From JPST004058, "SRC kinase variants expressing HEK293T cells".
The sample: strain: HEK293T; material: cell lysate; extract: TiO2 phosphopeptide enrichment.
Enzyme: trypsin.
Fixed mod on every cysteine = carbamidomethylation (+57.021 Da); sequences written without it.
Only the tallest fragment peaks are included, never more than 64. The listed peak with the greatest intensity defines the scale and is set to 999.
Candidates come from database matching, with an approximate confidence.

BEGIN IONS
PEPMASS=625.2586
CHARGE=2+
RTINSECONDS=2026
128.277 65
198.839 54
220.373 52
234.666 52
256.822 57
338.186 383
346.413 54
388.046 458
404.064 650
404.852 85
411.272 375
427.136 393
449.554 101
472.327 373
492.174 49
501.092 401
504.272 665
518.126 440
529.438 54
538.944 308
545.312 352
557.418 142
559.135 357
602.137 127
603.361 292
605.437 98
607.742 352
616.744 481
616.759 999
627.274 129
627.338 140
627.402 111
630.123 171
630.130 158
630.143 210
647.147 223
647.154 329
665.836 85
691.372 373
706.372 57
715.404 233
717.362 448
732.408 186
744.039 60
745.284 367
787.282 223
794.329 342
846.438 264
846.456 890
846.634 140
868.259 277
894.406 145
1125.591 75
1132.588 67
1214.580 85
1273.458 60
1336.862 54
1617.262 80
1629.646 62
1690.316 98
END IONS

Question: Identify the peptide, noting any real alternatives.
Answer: CY[+79.9663]NEMALIR - 99%

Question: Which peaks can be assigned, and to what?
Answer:
846.46 y7
404.06 b2
616.74 p-NH3^2+
501.09 b3-NH3
472.33 y4
647.15 b4
603.36 y5
732.41 y6
630.12 b4-NH3

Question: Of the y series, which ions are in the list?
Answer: y4, y5, y6 and y7.

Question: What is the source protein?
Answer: (E3-independent) E2 ubiquitin-conjugating enzyme (UBE2O, Q9C0C9), residues 1099 to 1107.